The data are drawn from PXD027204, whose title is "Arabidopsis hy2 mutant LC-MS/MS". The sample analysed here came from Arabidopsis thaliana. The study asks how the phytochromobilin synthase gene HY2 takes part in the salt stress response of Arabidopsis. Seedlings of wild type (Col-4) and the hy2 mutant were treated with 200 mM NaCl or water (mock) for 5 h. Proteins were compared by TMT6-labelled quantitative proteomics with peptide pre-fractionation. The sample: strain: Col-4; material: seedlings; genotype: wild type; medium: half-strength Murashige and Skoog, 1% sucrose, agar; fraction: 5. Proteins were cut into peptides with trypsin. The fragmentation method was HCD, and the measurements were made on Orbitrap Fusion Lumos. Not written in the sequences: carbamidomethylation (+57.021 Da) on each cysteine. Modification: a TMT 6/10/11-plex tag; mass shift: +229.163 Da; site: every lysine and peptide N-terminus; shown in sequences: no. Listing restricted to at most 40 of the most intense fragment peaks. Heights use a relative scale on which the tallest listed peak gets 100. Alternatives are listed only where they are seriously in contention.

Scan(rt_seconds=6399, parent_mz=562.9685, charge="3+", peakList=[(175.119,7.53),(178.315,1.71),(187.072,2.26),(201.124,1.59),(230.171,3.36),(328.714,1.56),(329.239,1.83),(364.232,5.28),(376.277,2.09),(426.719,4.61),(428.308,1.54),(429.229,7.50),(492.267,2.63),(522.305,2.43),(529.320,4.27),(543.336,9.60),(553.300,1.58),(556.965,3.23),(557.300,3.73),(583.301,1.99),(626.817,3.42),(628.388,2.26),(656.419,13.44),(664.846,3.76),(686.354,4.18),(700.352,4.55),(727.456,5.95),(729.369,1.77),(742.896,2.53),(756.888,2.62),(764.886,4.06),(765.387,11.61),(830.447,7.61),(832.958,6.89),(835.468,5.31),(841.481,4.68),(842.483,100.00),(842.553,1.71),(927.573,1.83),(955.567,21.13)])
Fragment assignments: y1 +R 175.119, y4 +SFI 522.305, y7 +AIE 835.468, y12++ 664.846, b3 +EGL 529.320, b4 +V 628.388, prec-H2O+++ 556.965, tag ion 230.171, prec-H2O+++ M+1 557.300
Likeliest peptide: EGLVSDAIESFIR plus a sodium ion in place of a proton (+21.982 Da), site not determined
P(correct): 40%
Close rivals: something unlisted (prob. 60%)
Neutral mass: 1685.884 Da